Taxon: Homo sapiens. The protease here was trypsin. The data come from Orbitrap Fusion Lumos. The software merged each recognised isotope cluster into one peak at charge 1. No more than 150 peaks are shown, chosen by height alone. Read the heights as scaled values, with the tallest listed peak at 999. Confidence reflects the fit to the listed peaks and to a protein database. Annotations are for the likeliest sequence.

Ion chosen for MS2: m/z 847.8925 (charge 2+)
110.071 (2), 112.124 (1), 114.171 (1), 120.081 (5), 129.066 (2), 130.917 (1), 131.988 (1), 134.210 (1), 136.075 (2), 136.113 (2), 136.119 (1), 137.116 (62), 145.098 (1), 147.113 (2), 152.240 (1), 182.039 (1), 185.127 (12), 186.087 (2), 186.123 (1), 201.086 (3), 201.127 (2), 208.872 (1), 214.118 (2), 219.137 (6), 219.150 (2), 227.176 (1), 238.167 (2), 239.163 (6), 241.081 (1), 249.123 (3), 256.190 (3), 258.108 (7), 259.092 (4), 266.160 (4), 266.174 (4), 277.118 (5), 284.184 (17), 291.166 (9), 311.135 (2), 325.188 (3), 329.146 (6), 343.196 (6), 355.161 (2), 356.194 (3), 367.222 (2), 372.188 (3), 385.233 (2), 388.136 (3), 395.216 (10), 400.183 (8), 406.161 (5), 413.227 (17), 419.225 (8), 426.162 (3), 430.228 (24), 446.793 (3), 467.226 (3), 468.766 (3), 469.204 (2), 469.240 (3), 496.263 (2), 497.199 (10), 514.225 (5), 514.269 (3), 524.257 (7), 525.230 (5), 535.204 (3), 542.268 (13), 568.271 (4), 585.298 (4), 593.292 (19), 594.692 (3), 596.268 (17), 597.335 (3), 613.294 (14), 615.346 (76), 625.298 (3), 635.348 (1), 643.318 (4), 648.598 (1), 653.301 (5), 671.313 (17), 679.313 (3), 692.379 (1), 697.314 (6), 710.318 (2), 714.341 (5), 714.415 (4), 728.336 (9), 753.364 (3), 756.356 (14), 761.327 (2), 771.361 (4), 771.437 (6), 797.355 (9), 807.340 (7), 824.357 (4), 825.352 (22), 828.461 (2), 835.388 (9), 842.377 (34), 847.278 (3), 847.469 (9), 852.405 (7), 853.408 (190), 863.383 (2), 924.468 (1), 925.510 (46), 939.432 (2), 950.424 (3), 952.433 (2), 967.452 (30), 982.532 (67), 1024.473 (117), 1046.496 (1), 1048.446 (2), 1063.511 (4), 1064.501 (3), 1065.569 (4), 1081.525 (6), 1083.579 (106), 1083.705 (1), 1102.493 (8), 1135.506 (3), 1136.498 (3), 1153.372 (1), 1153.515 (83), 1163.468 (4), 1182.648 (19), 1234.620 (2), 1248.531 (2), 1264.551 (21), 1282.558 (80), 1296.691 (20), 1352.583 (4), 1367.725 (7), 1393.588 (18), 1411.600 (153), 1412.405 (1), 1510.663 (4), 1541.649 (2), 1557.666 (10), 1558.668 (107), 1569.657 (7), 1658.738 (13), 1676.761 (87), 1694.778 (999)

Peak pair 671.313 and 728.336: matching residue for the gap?
The gap equals 57.023 and corresponds to glycine (G), which has a residue mass of 57.021.

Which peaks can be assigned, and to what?
120.081 F immonium
136.075 Y immonium
185.127 y1
256.190 a2
266.174 b2-H2O
284.184 b2
325.188 y3-H2O
343.196 y3
385.233 a3
388.136 int EEE
395.216 b3-H2O
406.161 int FEE
413.227 b3
430.228 y4
514.269 a4
524.257 b4-H2O
535.204 int FEEE
542.268 b4
593.292 y5
643.318 a5
653.301 b5-H2O
671.313 b5
710.318 b6-H2O
728.336 b6
756.356 y6
825.352 b7-NH3
842.377 b7
853.408 y7
939.432 b8
950.424 y8-NH3
967.452 y8
1024.473 y9
1102.493 b9
1135.506 y10-H2O
1136.498 y10-NH3
1153.515 y10
1248.531 b10-NH3
1264.551 y11-H2O
1282.558 y11
1352.583 b11
1393.588 y12-H2O
1411.600 y12
1510.663 b13
1541.649 y13-NH3
1558.668 y13
1694.778 parent

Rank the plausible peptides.
1) K[Label:13C(6)15N(2)]FEEEGNPYYSSAR[Label:13C(6)15N(4)]	99%